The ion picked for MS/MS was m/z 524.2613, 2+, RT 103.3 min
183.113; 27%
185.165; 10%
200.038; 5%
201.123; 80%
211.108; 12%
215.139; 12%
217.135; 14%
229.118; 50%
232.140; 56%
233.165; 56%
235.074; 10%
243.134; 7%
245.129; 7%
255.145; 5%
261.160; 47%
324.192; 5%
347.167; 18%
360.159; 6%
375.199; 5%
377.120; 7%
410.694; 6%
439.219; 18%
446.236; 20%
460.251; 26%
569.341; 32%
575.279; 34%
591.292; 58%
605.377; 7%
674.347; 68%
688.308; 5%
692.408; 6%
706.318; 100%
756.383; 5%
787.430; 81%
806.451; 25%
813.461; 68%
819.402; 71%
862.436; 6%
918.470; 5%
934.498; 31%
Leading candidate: EVIDMLDGR - 0.99
Molecular formula: C43H74N12O16S; Calculated mass: 1046.5066 Da; Mass error: +1.3 ppm; Explained intensity: 46%; Cleavages seen: 7 of 8; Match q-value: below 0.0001; Protein: Formate-dependent phosphoribosylglycinamide formyltransferase (purT, Q8KDJ0); Protein positions: 47-55; Species: Chlorobaculum tepidum; Stretches of unproven order: G8-R9
Assigned peaks: 201.12 a2 | 211.11 b2-H2O | 229.12 b2 | 232.14 y2 | 324.19 b3-H2O | 347.17 y3 | 360.16 internal IDM | 439.22 b4-H2O | 460.25 y4 | 591.29 y5 | 688.31 y6-H2O | 706.32 y6 | 819.40 y7 | 918.47 y8
Probably mixed in: IFIVEAAER (2+), giving 261.16 b2 | 375.20 y3 | 446.24 y4 | 575.28 y5 | 674.35 y6 | 787.43 y7 | 934.50 y8

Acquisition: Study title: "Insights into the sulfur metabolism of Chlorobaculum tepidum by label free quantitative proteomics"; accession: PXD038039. The sample originates from Chlorobaculum tepidum TLS. Sample details: material: whole cell lysate; time: 40 hours post incubation. Digestion of the proteins employed trypsin. Fragmentation technique: HCD.